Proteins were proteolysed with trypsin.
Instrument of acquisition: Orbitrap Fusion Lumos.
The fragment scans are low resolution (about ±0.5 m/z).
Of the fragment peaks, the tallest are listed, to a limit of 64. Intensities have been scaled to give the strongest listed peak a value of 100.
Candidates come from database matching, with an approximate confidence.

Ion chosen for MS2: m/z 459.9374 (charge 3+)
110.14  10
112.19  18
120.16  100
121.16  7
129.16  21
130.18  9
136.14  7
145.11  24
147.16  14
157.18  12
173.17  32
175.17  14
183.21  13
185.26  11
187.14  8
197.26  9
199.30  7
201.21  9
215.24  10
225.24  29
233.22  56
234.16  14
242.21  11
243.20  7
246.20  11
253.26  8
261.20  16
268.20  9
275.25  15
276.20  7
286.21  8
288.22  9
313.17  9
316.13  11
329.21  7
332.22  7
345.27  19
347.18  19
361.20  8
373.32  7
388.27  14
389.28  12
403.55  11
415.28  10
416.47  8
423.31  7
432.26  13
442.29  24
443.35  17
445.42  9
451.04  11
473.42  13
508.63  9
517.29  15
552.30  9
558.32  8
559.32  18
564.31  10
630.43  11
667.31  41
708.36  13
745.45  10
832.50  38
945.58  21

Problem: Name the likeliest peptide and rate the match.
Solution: FLTALSDLELKK, 99%

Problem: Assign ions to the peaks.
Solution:
- 120.16: imm(F)
- 129.16: y(1)-H2O
- 147.16: y(1)
- 233.22: a(2)
- 261.20: b(2)
- 275.25: y(2)
- 388.27: y(3)
- 415.28: b(4)-H2O
- 473.42: y(8)^2
- 517.29: y(4)
- 552.30: b(10)^2
- 559.32: y(10)^2
- 630.43: y(5)
- 745.45: y(6)
- 832.50: y(7)
- 945.58: y(8)